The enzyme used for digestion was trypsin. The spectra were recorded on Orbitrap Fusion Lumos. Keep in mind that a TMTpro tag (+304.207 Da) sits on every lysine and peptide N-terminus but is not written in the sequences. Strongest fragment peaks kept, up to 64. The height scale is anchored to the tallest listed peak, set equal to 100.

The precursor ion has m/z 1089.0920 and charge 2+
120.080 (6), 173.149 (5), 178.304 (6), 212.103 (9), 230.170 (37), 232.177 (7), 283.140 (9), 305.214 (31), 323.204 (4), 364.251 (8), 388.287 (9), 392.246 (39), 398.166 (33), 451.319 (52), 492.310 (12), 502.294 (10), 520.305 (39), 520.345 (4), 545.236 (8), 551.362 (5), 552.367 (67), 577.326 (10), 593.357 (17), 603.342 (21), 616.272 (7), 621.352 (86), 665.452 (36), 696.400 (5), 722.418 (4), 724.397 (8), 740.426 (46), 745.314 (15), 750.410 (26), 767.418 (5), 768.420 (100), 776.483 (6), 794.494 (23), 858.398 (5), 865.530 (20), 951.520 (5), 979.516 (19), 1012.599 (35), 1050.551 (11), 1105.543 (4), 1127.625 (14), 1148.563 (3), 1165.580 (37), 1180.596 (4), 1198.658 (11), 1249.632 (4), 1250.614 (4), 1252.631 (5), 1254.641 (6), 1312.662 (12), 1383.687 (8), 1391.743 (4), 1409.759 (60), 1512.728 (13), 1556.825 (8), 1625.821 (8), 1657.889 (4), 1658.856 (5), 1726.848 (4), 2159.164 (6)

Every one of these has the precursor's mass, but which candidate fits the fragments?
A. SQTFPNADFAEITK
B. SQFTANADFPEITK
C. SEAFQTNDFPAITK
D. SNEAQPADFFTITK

SQTFPNADFAEITK (A). Match counts for b and y ions: 21 for A, 14 for B, 7 for C and 7 for D.

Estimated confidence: 99%
Fragment ions: y1 = 451.319, y2 = 552.367, y3 = 665.452, y4 = 794.494, y5 = 865.530, y6 = 1012.599, y7 = 1127.625, y8 = 1198.658, y10 = 1409.759, y11 = 1556.825, b1 = 392.246, b2 = 520.305, b3 = 621.352, b4 = 768.420, b6 = 979.516, b7 = 1050.551, b8 = 1165.580, b10 = 1383.687, b11 = 1512.728, b12 = 1625.821, b13 = 1726.848, y4-18 = 776.483, y10-18 = 1391.743, b2-18 = 502.294, b3-18 = 603.342, b4-18 = 750.410, b8-17 = 1148.563, a1 = 364.251, a2 = 492.310, a3 = 593.357, a4 = 740.426, a6 = 951.520, internal PN = 212.103, internal PNA = 283.140, internal PNAD = 398.166, internal PNADF = 545.236, internal PNADFA = 616.272, imm F = 120.080, intact tag = 305.214